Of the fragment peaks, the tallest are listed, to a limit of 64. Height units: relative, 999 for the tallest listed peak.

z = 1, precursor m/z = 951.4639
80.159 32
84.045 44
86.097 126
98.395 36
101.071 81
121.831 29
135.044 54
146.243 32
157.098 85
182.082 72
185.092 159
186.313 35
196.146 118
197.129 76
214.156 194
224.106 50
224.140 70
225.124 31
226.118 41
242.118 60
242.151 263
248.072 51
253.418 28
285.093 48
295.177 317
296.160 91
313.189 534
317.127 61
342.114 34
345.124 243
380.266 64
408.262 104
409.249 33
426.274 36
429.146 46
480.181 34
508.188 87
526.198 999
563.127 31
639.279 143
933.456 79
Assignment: QIALPSGCY
Match confidence: 99%
Modifications: none
Chemical formula: C42H66N10O13S
Precursor error: +3.6 ppm
Bonds covered: 7 of 8
Source protein: Deoxyuridine 5'-triphosphate nucleotidohydrolase, mitochondrial (DUT, P33316)
Residues: 159-167
Taxon: Homo sapiens
Neutral mass: 950.457 Da
Order taken from the database: Q1-I2
Explained peaks: 182.082: y1; 285.093: y2; 342.114: y3; 429.146: y4; 526.198: y5; 639.279: y6; 242.151: b2; 313.189: b3; 426.274: b4; 508.188: y5-H2O; 408.262: b4-H2O; 409.249: b4-NH3; 101.071: a1; 214.156: a2; 933.456: precursor-H2O; 157.098: int. PS-CO; 185.092: int. PS; 248.072: int. SGC; 345.124: int. PSGC; 84.045: imm Q-NH3; 86.097: imm L/I

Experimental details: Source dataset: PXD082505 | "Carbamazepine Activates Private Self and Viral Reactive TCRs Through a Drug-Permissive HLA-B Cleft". Sample source (organism): Homo sapiens. Cells lysed; HLA class I peptides immunoprecipitated with W6/32 on protein A resin, acid-eluted, C18 StageTip step-fractionated and pooled; nanoLC C18 on Orbitrap Fusion, DDA with HCD (MS1 60k, MS2 15k). Sample conditions: strain: 721.221 B-lymphoblastoid cell line (monoallelic HLA); material: cells; genotype: HLA-B*15:02; treatment: no drug; extract: HLA class I-bound peptides (W6/32 immunoprecipitation, acid elution). The peptides under study were measured in the absence of a protease digestion step. Which instrument and fragmentation? Orbitrap Fusion and HCD.